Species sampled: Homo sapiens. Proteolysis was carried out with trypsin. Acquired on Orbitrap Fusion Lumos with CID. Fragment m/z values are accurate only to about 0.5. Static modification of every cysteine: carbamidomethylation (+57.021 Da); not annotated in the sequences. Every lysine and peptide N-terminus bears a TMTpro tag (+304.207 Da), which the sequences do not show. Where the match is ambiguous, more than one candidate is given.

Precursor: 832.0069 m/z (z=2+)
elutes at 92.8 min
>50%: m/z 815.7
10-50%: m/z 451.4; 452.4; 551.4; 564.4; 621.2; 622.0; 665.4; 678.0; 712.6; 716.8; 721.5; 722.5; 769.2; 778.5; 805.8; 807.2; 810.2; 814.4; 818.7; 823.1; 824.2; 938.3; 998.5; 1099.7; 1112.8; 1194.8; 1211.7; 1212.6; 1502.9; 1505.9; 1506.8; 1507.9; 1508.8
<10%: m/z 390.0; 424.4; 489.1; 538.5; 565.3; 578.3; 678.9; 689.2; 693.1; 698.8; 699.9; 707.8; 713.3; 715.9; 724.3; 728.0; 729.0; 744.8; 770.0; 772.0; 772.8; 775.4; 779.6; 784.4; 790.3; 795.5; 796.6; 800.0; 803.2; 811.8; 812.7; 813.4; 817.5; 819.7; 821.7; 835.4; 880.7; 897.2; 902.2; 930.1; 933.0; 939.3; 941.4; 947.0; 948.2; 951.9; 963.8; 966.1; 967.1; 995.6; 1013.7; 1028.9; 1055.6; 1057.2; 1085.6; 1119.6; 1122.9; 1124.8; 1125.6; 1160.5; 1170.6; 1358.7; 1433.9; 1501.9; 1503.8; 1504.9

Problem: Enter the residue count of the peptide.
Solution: Its length is 9 residues.

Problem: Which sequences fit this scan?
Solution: FVGNIYTLK
How sure: 0.99

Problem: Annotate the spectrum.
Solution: 722.5 is b4 | 451.4 is y1 | 823.1 is parent-H2O^2 | 551.4 is b2 | 1212.6 is b8 | 1112.8 is y7 | 1194.8 is b8-H2O or y8-NH3 | 1211.7 is y8 | 564.4 is y2 | 1099.7 is b7 | 665.4 is y3 | 998.5 is b6 | 818.7 is b5-NH3 | 817.5 is b5-H2O | 835.4 is b5 | 424.4 is a1 | 1055.6 is y6 | 819.7 is b5-NH3 13C | 565.3 is y2 13C

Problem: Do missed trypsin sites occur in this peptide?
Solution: The peptide contains none.

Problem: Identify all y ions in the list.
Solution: y1, y2, y3, y6, y7 and y8.